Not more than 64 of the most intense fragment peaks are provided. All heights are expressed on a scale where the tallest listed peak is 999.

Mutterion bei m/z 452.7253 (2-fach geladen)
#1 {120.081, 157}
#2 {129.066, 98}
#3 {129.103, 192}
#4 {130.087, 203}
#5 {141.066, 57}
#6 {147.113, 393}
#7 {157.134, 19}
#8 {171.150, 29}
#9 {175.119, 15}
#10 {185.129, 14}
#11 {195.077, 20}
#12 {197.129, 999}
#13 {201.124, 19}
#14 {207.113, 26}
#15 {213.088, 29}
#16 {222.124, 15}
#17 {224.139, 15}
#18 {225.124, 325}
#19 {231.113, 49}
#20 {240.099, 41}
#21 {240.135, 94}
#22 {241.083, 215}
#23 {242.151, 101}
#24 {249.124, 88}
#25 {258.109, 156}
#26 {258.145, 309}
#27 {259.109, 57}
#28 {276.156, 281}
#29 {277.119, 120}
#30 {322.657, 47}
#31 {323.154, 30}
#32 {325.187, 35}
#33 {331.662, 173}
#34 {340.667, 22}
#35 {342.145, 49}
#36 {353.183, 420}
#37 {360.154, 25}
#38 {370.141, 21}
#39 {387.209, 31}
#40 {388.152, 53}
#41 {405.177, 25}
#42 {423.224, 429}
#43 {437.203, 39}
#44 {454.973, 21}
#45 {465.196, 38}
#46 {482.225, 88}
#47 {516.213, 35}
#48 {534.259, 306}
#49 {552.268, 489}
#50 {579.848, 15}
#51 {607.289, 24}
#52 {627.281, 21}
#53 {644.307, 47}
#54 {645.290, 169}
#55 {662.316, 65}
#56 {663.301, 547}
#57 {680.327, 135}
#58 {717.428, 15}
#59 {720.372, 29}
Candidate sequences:
1) (pyro)-QLQEFEK | 99%
Modifications: cyclisation to pyroglutamate on the N-terminus
Monoisotopic mass: 903.4338 Da
Precursor error: +2.5 ppm
Explained intensity: 82%
Cleavages seen: 5 of 6
Stretches of unproven order: Q1-L2
What each peak is:
- y1, 147.113
- y2, 276.156
- y3, 423.224
- y4, 552.268
- y5, 680.327
- y5++, 340.667
- b2, 225.124
- b3, 353.183
- b4, 482.225
- y1-H2O, 129.103
- y1-NH3, 130.087
- y2-H2O, 258.145
- y4-H2O, 534.259
- y5-H2O, 662.316
- y5-NH3, 663.301
- y5-H2O++, 331.662
- b2-H2O, 207.113
- b4-NH3, 465.196
- a2, 197.129
- a3, 325.187
- internal QE-H2O, 240.099
- internal LQ, 242.151
- internal EF-CO, 249.124
- internal QE, 258.109
- internal EF-H2O, 259.109
- internal EF, 277.119
- internal QEF, 405.177
- Imm-F, 120.081

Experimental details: The analysed material came from Homo sapiens. Proteolysis: trypsin. Note that fragmentation was by HCD.